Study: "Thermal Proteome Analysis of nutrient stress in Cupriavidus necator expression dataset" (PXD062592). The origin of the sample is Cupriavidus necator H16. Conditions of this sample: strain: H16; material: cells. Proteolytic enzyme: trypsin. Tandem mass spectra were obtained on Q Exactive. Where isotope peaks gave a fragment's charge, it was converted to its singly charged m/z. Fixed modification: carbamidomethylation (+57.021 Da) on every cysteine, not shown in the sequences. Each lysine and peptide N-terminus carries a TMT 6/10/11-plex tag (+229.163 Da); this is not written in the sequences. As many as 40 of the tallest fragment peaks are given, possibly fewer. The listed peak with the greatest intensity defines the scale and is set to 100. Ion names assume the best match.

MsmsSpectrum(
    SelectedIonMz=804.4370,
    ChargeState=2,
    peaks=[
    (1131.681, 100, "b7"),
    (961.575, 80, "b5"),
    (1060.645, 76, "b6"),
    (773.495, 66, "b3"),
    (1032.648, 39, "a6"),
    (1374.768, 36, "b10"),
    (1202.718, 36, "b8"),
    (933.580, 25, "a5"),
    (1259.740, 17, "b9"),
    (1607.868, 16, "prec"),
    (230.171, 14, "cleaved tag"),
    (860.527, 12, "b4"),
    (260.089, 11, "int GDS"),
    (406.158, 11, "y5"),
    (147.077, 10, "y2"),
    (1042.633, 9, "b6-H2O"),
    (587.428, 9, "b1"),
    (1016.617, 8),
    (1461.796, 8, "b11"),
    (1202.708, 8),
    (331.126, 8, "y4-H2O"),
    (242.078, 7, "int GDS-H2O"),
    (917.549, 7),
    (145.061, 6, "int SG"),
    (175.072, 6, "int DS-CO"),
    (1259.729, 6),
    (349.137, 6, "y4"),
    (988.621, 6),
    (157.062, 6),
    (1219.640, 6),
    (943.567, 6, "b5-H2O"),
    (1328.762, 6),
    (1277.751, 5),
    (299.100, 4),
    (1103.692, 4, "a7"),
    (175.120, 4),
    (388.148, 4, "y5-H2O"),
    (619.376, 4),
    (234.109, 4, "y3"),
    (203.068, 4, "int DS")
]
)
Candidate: KADSTVAAGDSGA (very high)
Theoretical neutral mass: 1606.8568 Da
Precursor mass error: +1.6 ppm
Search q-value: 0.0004
Precursor neutral mass: 1606.859 Da